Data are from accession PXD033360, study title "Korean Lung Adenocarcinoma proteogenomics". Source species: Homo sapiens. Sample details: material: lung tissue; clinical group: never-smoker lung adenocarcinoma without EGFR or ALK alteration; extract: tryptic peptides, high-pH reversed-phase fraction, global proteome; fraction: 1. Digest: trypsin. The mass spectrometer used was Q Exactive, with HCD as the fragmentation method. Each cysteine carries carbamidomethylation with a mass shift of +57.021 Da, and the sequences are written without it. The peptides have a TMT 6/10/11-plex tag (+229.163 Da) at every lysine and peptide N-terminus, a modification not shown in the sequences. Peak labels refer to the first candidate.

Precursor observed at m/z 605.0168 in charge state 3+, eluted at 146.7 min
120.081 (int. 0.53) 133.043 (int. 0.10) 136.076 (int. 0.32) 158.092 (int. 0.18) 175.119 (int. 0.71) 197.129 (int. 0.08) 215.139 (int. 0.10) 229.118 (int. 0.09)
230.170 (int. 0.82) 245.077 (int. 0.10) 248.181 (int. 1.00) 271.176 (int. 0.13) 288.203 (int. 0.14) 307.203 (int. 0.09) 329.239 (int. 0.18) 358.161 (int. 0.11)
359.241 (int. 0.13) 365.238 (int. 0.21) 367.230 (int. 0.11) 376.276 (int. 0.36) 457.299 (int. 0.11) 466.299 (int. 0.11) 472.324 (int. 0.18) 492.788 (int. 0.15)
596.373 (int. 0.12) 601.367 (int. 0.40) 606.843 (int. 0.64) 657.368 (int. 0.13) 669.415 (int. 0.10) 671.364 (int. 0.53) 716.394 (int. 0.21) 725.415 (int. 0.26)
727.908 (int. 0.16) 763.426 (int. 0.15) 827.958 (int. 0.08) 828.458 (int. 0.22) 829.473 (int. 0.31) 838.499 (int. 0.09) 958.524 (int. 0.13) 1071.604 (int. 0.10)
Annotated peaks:
ion	m/z
y1-NH3	158.092
y1	175.119
internal LD	229.118
intact tag	230.170
internal DE	245.077
y2-NH3	271.176
y2	288.203
b3^2+	307.203
b1	329.239
internal ELD	358.161
y3	359.241
b2	457.299
y4	472.324
b6^2+	492.788
b3-NH3	596.373
y5	601.367
b8^2+	606.843
b9^2+	671.364
y6	716.394
b4-NH3	725.415
b10^2+	727.908
b11^2+	763.426
y7	829.473
b5-NH3	838.499
y8	958.524
y9	1071.604
Proposed sequence: VQRELELDELALR
Confidence: 0.99
Alternatives: none close
PTMs: only the fixed ones; Theoretical neutral mass: 1812.0308 Da; Mass error: -1.2 ppm; Cleavages seen: 12 of 12; Protein match: Serine-protein kinase ATM (ATM, Q13315); Protein positions: 2441-2453; Precursor neutral mass: 1812.029 Da